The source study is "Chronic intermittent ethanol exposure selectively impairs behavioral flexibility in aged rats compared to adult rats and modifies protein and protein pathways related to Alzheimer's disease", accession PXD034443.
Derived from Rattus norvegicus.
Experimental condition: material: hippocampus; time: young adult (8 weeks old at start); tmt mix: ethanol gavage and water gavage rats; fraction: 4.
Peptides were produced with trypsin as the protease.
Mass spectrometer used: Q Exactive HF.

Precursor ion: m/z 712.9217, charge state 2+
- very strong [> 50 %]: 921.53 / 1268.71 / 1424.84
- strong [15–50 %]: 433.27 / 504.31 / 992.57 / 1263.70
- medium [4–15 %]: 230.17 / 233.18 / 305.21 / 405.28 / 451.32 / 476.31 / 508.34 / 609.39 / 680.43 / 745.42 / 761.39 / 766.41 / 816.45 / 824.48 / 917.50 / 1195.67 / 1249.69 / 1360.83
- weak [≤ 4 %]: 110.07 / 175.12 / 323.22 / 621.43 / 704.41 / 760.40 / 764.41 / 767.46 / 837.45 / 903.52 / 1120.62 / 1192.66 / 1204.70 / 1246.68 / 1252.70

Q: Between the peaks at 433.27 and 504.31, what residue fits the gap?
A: A gap of 71.04 fits alanine (A), residue mass 71.04.

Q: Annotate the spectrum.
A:
451.32 y1
508.34 y2
609.39 y3
680.43 y4
767.46 y5
824.48 y6
921.53 y7
992.57 y8
433.27 b1
504.31 b2
745.42 b5
816.45 b6
917.50 b7
903.52 y7-H2O
405.28 a1
476.31 a2
704.41 parent-NH3^2
1424.84 parent
305.21 intact tag

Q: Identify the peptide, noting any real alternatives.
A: [TMTpro]-QAPGSATGK[TMTpro], probability 99%

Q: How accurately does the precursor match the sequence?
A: Computed m/z 712.9213, giving +0.6 ppm error.